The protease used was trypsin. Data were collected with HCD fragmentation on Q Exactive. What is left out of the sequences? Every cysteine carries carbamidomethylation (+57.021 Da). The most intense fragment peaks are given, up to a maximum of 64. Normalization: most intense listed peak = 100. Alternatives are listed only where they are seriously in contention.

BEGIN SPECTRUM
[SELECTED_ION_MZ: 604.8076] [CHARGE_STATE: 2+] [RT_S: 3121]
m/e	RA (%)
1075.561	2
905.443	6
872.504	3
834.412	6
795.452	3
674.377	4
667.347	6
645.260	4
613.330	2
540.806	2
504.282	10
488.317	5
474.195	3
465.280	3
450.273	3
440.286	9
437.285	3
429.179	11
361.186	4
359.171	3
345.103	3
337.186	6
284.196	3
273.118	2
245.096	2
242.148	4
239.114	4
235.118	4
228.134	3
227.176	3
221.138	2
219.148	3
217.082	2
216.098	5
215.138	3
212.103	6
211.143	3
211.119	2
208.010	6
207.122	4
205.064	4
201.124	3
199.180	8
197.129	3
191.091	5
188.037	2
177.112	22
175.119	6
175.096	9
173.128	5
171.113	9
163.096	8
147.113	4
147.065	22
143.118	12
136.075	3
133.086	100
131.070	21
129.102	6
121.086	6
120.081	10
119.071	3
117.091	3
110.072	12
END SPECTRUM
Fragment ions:
147.113 y1 +K
504.282 y4 +PM(+15.99)L
667.347 y5 +Y
429.179 b4
129.102 y1-H2O
440.286 y4-CH4SO
197.129 a2
136.075 imm(Y)
ID: (-17.03)-QIGM(+15.99)IYPM(+15.99)LK
Confidence: high
Mods: cyclisation to pyroglutamate on the N-terminus, oxidation on M4 and oxidation on M8; Elemental formula: C55H89N11O15S2; Monoisotopic mass: 1207.5981 Da; Error: +2.1 ppm; Matched intensity: 12%; Bond coverage: 4 of 9; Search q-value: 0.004; Stretches of unproven order: Q1-M4, P7-L9